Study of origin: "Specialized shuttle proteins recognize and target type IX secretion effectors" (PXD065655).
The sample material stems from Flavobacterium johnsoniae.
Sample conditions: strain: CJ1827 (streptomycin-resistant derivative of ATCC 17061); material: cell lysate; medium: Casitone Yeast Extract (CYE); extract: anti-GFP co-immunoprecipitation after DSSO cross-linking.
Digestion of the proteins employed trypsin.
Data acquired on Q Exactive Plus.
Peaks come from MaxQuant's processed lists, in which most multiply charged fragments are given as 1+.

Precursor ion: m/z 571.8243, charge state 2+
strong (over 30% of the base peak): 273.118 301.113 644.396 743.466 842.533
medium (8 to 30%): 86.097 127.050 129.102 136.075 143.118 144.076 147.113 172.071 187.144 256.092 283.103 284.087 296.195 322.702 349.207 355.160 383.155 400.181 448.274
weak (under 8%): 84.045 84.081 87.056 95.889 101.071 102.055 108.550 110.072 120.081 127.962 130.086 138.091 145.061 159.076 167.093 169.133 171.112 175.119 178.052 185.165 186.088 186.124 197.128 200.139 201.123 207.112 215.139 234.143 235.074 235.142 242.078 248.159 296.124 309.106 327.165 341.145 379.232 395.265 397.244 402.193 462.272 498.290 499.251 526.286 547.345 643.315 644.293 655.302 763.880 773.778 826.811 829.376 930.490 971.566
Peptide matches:
1. [+57.0215]-NEVVPVVTTK (confidence 50%)
2. NE[+57.0215]VVPVVTTK (confidence 25%)
Too few site-determining ions to place the modification firmly.
Precursor neutral mass: 1141.634 Da
Explained peaks for the leading candidate:
84.045 → Imm-E-H2O
84.081 → Imm-K-NH3
87.056 → Imm-N
102.055 → Imm-E
129.102 → y1-H2O
130.086 → y1-NH3
144.076 → a1
147.113 → y1
169.133 → internal VP-CO
172.071 → b1
197.128 → internal VP
201.123 → internal VT
248.159 → y2
273.118 → a2
283.103 → b2-H2O
284.087 → b2-NH3
296.195 → internal VVP
301.113 → b2
322.702 → y6++
349.207 → y3
383.155 → b3-NH3
395.265 → internal VVPV
397.244 → internal PVVT
400.181 → b3
448.274 → y4
498.290 → internal PVVTT
499.251 → b4
547.345 → y5
644.396 → y6
743.466 → y7
842.533 → y8
971.566 → y9